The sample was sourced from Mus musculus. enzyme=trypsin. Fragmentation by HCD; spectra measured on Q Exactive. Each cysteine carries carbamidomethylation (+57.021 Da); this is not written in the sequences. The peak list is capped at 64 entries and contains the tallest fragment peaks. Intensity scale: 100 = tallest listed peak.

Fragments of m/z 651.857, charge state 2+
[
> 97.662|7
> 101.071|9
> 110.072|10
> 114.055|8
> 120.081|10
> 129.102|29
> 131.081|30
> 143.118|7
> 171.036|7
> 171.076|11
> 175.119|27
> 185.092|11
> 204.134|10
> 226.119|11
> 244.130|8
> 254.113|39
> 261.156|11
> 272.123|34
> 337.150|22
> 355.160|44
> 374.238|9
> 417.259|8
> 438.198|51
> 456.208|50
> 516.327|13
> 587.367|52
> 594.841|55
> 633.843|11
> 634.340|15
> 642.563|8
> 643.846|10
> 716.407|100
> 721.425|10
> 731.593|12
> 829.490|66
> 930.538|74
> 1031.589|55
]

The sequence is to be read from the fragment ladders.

In neutral form, the 2+ precursor at m/z 651.857 has a mass of 1301.699 Da.

In the y series, reading runs from the C-terminus and begins at water plus a proton (19.018):
y1 175.119: +156.101 = R
y ion 417.259: +242.140 = perhaps E + L/I, or K + N (order unknown)
y ion 516.327: +99.068 = V
y ion 587.367: +71.040 = A
y ion 716.407: +129.040 = E
y ion 829.490: +113.083 = L/I
y ion 930.538: +101.048 = T
y ion 1031.589: +101.051 = T
From: last y ion; to: whole peptide (MH+); difference: 271.12 = perhaps D + R (order unknown)

Reading from the N-terminal end, the b series starts at a proton (1.007):
b1 114.055: +113.048 = A with the terminal +42.01
b2 171.076: +57.021 = G
b3 272.123: +101.047 = T

Result: (+42.01)-AGTTTLEAV[gap 242.140]R, incomplete where a mass is shown. L is written for L/I.

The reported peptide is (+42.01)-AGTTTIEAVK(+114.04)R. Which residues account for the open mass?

- K(+114.04): calculated 242.138, observed 242.140
Its calculated mass is 1301.694 Da, and the precursor gives 1301.699.

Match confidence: almost certain, 99%
Fragment matches:
  114.055 b1
  171.076 b2
  175.119 y1
  244.130 a3
  254.113 b3-H2O
  272.123 b3
  355.160 b4-H2O
  417.259 y2
  456.208 b5-H2O
  516.327 y3
  587.367 y4
  716.407 y5
  829.490 y6
  930.538 y7
  1031.589 y8